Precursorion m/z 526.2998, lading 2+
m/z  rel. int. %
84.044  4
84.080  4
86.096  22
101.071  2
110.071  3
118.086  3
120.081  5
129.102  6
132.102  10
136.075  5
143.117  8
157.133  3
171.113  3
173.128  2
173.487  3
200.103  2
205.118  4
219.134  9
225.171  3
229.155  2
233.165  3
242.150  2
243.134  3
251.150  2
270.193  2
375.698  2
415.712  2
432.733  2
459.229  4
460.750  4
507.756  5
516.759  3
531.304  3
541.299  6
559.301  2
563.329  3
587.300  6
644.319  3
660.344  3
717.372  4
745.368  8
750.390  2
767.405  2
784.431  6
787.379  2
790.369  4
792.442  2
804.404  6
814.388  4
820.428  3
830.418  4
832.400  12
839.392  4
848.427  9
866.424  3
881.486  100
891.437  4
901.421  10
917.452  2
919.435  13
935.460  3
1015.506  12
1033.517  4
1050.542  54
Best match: GLPSRPPSQL (near certain, 99%)
Molecular formula: C46H78N14O14 | Mass error: +2.7 ppm | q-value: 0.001 | Protein: Zinc finger protein 496 (ZNF496, Q96IT1) | Position in protein: 178-187 | Species: Homo sapiens | Neutral mass: 1050.585 Da
Assigned peaks: 84.044 Imm-Q-17; 86.096 Imm-L/I; 101.071 Imm-Q; 132.102 y1; 143.117 a2; 171.113 b2; 242.150 y2-18; 243.134 y2-17; 432.733 y8-17^2+; 460.750 b9^2+; 541.299 y5; 767.405 y7-17; 784.431 y7; 792.442 b8; 881.486 y8
Likely interfering peptide: RIFNESTSV (2+), giving 118.086 y1; 205.118 y2; 270.193 b2; 531.304 b4; 660.344 b5; 848.427 b7; 935.460 b8

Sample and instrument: Origin (species): Homo sapiens. The sample: run type: fraction series; strain: SK-N-MC expressing HLA-A*02:01; material: cells; health: Ewing sarcoma; treatment: untreated; extract: HLA class I peptides (bb7.2 immunoprecipitation); fraction: 6. No protease digestion was performed before the peptides were measured. MS/MS acquired on Orbitrap Fusion.